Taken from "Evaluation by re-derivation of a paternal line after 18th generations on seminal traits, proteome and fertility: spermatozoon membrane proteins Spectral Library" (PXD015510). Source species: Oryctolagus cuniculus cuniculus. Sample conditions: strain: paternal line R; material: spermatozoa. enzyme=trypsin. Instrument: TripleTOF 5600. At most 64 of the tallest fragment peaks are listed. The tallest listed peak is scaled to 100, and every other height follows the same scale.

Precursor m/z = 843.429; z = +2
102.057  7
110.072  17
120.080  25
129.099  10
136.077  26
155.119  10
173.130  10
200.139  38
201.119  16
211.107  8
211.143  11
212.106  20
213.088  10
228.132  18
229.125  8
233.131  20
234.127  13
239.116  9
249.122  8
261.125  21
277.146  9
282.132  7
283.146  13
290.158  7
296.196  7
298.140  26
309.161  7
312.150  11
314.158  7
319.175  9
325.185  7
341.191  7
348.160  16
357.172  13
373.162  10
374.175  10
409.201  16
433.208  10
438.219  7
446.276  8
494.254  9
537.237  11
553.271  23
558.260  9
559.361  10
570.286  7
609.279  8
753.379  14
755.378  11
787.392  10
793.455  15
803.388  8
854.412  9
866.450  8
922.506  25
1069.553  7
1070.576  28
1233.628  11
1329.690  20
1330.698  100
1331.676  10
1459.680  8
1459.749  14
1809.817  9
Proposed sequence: NLEPYFEAYLSALR
Est. probability: 99%
Mods: none
Molecular formula: C79H116N18O23
Calculated monoisotopic mass: 1684.8461 Da
Matched intensity: 25%
Cleavages seen: 7 of 13
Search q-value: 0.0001
Protein match: Keratin 5 (KRT5, G1SPP3)
Position in protein: 194-207
Neutral mass: 1684.843 Da
Stretches of unproven order: N1-L2, P4-Y5, A8-Y9, S11-R14
Ions assigned:
446.276 y4
559.361 y5 +L
793.455 y7 +AY
922.506 y8 +E
1069.553 y9 +F
1329.690 y11 +PY
228.132 b2 +NL
357.172 b3 +E
211.107 b2-NH3
200.139 a2
537.237 internal EPYF
120.080 imm(F)
136.077 imm(Y)